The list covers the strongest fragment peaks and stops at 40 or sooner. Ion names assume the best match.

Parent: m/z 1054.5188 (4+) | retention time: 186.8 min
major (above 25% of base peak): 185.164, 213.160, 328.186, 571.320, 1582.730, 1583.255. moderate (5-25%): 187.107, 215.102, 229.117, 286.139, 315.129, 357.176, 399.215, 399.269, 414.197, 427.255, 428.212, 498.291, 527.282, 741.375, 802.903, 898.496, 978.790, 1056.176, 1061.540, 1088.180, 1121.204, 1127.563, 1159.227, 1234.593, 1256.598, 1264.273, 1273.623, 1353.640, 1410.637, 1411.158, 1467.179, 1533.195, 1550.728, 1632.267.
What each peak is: y5 at 571.32, y8 +VVE at 898.50, y11 +GGD at 1127.56, y12 +E at 1256.60, y26²⁺ at 1410.64, y27²⁺ +I at 1467.18, y30³⁺ +VTE at 1088.18, y31³⁺ +V at 1121.20, b2 +LV at 213.16, b3 +D at 328.19, b4 +V at 427.26, b5 +A at 498.29, b7 +QD at 741.38, a2 at 185.16, internal VD-CO at 187.11, internal VD at 215.10, internal DL at 229.12, internal DVA at 286.14, internal AQD at 315.13, internal QDL at 357.18, internal DVAQ at 414.20, internal AQDL at 428.21
Best hit: LVDVAQDLVVTEIDC(cam)GTEHGLLM(ox)SPHIEGGDVVEPLGER
Confidence: fairly high
Modifications: carbamidomethylation on C15 and oxidation on M23; Elemental formula: C180H292N48O64S2; Calculated mass: 4214.0511 Da; Precursor mass error: -1.2 ppm; Bonds covered: 13 of 38; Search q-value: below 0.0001; Organism: Pseudomonas aeruginosa; Neutral mass: 4214.046 Da; Order not fixed by the main ion series: L1-V2, Q6-D7, V10-E12, D14-I27, G29-D31, V32-E34, P35-R39

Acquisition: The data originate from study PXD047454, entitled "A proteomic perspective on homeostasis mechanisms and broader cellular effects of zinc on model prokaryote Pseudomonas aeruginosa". The sample originates from Pseudomonas aeruginosa PAO1. The sample: material: cells; medium: M9 minimal medium; time: 16 h (mid-log phase). Digestion protease: trypsin. Run on Q Exactive.